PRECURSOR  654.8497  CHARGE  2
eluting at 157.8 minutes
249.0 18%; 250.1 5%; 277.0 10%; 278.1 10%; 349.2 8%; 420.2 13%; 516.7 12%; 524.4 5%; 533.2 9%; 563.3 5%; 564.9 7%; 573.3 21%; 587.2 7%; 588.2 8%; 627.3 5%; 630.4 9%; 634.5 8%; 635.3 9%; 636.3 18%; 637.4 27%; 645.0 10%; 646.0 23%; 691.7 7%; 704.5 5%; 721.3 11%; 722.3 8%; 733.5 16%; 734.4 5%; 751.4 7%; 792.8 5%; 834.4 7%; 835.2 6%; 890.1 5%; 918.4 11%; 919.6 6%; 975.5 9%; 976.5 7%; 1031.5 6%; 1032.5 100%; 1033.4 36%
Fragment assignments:
y3 +AMK: 349.2
y4 +A: 420.2
y5 +L: 533.2
y7 +SL: 733.5
y9 +GQ: 918.4
y10 +G: 975.5
y11 +G: 1032.5
y11^2: 516.7
y12^2 +L: 573.3
b2 +YL: 277.0
b11: 1031.5
a2: 249.0
a7: 635.3
prec-18^2: 646.0
y7+i: 734.4
y9+i: 919.6
y10+i: 976.5
y11+i: 1033.4
Candidates: {"YLGGGQSLLAAMK": "high, 99%"}
Monoisotopic mass: 1307.6908 Da
Mass error: -4.5 ppm
Share of listed intensity explained: 63%
Bond coverage: 9 of 12
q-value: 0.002

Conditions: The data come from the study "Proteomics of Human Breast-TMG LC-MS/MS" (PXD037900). The study characterises the proteome of decellularized normal human breast tissue extracellular matrix and the tissue matrix gel hydrogel derived from it, to check that the hydrogel preserves native matrix proteins, especially collagens. Breast tissue from two mastectomy patients was decellularized, freeze-dried and analysed by LC-MS/MS. These runs cover the decellularized matrix samples. Experimental condition: organism: Homo sapiens; material: decellularized breast tissue extracellular matrix; method: nanoLC-MS/MS, LTQ-Orbitrap Elite. The enzyme used for digestion was trypsin. Fragmentation used: CID. MS2 resolution: low (0.5 m/z tolerance).